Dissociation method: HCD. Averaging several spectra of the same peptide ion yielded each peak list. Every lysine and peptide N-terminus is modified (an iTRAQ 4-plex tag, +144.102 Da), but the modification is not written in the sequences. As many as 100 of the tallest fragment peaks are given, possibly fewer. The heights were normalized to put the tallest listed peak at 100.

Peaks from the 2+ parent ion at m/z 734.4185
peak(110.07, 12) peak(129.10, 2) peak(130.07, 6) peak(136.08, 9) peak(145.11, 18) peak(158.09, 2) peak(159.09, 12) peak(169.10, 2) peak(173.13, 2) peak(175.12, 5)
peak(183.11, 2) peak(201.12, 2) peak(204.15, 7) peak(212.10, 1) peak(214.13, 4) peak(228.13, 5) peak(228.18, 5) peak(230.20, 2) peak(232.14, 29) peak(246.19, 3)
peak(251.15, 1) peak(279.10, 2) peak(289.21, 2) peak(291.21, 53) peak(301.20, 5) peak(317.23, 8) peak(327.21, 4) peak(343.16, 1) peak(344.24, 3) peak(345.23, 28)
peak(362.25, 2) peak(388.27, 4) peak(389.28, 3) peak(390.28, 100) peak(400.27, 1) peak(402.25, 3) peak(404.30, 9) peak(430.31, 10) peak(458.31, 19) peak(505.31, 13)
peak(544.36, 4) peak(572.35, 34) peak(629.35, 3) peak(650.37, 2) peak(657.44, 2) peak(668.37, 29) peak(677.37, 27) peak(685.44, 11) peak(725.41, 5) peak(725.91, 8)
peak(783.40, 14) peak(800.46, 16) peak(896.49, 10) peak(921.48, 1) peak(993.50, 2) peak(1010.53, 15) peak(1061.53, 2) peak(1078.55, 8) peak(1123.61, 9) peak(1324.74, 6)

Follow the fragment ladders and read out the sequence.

In neutral form, the 2+ precursor at m/z 734.4185 has a mass of 1466.822 Da.

We read the y series from the C-terminus, starting from water plus a proton (19.018):
y1 291.21: +272.19 = K(+144.10)
y2 390.28: +99.07 = V
y3 505.31: +115.03 = D
y4 668.37: +163.06 = Y
y5 783.40: +115.03 = D
y6 896.49: +113.09 = L/I
y7 1010.53: +114.04 = N
y8 1123.61: +113.08 = L/I
Last y ion to MH+: 344.22 = maybe L/I + S, or T + V, after taking off the terminal +144.10; order not shown

We read the b series from the N-terminus, starting from a proton (1.007):
b1 232.14: +231.13 = S with the terminal +144.10
b2 345.23: +113.09 = L/I
b3 458.31: +113.08 = L/I
b4 572.35: +114.04 = N
b5 685.44: +113.09 = L/I
b6 800.46: +115.02 = D
b8 1078.55: +278.09 = maybe D + Y, or F + M, or M + M(+15.99); order not shown
From: last b ion; to: whole peptide (MH+ - H2O); difference: 371.27 = maybe K(+144.10) + V; order not shown

The assignment is SILNLDYDVK, and calculation gives its mass as 1466.822 Da. The ladders do not distinguish L from I.

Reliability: secure, 99%
Assignments:
390.28 y2
291.21 y1
572.35 b4
668.37 y4
232.14 b1
345.23 b2
458.31 b3
145.11 tag ion
800.46 b6
1010.53 y7
783.40 y5
505.31 y3
685.44 b5
430.31 a3
896.49 y6
1123.61 y8
136.08 Imm-Y
317.23 a2
725.91 prec-NH3(2+)
1078.55 b8
204.15 a1
228.13 int. LN
725.41 prec-H2O(2+)
327.21 b2-H2O
544.36 a4
993.50 y7-NH3
657.44 a5
1061.53 b8-NH3
650.37 y4-H2O
279.10 int. DY
343.16 int. NLD